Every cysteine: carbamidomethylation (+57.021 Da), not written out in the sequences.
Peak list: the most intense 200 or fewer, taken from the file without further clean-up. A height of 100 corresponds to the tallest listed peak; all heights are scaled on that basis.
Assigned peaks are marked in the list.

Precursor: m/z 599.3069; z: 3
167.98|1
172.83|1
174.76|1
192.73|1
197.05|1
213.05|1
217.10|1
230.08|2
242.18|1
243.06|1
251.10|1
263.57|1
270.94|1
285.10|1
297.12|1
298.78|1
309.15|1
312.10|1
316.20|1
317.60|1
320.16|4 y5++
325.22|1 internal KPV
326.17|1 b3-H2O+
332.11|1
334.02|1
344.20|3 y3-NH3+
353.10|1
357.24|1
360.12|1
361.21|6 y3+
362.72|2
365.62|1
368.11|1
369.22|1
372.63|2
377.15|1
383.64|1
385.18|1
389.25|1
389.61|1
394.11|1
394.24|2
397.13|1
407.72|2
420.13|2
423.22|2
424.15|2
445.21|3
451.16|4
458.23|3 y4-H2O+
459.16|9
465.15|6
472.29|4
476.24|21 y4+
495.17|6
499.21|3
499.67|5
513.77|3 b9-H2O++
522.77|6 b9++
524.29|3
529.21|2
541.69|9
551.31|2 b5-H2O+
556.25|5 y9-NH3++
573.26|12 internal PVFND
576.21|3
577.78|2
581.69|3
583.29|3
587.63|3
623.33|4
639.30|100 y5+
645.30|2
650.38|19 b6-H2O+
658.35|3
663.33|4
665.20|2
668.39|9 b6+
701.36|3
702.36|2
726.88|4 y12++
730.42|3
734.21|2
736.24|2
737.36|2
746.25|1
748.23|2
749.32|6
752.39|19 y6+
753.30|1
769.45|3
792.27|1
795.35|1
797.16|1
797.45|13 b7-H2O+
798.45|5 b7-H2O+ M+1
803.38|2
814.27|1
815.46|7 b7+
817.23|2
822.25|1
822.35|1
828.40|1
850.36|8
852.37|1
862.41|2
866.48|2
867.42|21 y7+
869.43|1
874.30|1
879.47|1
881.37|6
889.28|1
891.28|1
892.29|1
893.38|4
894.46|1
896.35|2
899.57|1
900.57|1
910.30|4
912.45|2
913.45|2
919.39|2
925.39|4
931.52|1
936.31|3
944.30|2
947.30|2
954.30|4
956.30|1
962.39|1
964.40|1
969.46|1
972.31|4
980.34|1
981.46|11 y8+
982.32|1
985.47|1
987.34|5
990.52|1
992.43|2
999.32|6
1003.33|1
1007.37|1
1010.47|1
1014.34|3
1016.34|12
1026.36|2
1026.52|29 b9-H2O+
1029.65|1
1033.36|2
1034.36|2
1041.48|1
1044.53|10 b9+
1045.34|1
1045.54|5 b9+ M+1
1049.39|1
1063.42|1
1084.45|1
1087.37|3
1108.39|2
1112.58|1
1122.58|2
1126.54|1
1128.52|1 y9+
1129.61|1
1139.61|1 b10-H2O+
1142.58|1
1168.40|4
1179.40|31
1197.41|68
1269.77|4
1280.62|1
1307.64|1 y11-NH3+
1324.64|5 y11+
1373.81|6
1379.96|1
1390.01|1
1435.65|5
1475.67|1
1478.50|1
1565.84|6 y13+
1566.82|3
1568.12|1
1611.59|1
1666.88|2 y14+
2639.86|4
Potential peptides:
  ETLKPVFNDLYDSVR, 99%
Modifications: none | Molecular formula: C81H126N20O26 | Theoretical neutral mass: 1794.9152 Da | Matched intensity: 45% | Backbone bonds with an ion: 11 of 14 | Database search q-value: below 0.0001 | From protein: Ketol-acid reductoisomerase, mitochondrial (PDIGIT_LOCUS3284, A0A9W4XM89) | Protein positions: 344-358 | Taxon: Periconia digitata

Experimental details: The sample originates from Periconia digitata. Sample conditions: strain: Y3 (CNCM I-4278); material: mycelium. Proteolysis was carried out with trypsin. Acquired on timsTOF Pro.